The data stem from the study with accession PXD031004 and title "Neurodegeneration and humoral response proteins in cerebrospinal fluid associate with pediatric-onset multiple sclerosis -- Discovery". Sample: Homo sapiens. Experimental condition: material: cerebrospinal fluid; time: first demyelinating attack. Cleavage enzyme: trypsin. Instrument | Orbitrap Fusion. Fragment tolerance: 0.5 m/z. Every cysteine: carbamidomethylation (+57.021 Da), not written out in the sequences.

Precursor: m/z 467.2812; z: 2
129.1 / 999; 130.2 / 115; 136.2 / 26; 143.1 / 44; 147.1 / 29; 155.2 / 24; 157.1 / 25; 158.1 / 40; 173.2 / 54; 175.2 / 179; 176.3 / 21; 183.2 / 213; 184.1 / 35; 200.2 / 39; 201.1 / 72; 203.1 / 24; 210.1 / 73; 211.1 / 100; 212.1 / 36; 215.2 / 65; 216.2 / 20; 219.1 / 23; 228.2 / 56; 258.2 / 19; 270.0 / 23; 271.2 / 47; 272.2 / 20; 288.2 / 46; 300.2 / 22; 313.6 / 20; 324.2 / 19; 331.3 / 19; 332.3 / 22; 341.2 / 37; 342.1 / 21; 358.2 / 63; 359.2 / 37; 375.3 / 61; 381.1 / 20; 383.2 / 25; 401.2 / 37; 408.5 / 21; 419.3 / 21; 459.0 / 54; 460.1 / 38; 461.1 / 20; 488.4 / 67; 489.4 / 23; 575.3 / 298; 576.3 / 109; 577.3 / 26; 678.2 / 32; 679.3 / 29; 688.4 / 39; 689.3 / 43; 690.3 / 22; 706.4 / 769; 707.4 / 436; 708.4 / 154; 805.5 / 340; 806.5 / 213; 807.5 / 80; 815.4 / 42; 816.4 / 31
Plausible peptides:
1) KVMSISIR [very high]
Mods: none
Calculated mass: 932.5477 Da
Explained intensity: 52%
Bond coverage: 6 of 7
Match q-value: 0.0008
Species: Homo sapiens
Residues whose order the peaks leave open: S6-I7
Peak assignments: y1 at 175.2, y3 at 375.3, y4 at 488.4, y5 at 575.3, y6 at 706.4, y7 at 805.5, b2 at 228.2, y1-H2O at 157.1, y1-NH3 at 158.1, y6-H2O at 688.4, y6-NH3 at 689.3, b2-H2O at 210.1, b2-NH3 at 211.1, b3-H2O at 341.2, a2 at 200.2, a3 at 331.3, y4 M+1 at 489.4, y5 M+1 at 576.3, y6-NH3 M+1 at 690.3, y6 M+1 at 707.4, y7 M+1 at 806.5